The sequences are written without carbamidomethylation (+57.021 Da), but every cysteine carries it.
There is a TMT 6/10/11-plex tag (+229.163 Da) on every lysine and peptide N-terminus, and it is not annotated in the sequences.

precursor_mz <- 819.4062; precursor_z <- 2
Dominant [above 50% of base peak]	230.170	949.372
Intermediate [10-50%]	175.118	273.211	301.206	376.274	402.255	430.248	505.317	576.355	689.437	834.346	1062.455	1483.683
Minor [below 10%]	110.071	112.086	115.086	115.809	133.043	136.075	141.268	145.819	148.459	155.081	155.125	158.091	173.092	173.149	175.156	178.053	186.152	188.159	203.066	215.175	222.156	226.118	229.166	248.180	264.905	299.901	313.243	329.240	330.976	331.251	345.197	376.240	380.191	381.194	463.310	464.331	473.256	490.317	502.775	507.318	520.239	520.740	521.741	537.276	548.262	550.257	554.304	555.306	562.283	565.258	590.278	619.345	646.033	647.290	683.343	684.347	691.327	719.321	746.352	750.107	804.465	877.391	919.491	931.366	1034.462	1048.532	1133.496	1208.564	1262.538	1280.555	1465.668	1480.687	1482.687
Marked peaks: 133.04 C(cam) immonium, 230.17 whole tag, 273.21 a1, 301.21 b1, 376.27 y1, 402.26 a2, 430.25 b2, 505.32 y2, 562.28 a3, 576.36 y3, 590.28 b3, 689.44 y4, 691.33 a4, 719.32 b4, 804.47 y5, 834.35 b5, 919.49 y6, 931.37 b6-H2O, 949.37 b6, 1034.46 a7, 1048.53 y7, 1062.46 b7, 1133.50 b8, 1208.56 y8, 1262.54 b9
Match: AQ(+0.98)CEDDLAEK
ID confidence: 0.99
Competing matches: -
Modifications: deamidation on Q2
Elemental formula: C62[13C]8H114N14[15N]2O26S
Calculated monoisotopic mass: 1636.8020 Da
Matched intensity: 63%
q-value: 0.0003
Observed mass: 1636.798 Da

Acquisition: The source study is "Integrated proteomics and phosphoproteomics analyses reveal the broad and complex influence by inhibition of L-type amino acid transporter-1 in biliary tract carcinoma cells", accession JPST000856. The sample under study is from Homo sapiens. Conditions of this sample: strain: HuCCT1; material: biliary tract cancer cells; extract: whole proteome. For digestion, trypsin was used. Instrument | Q Exactive.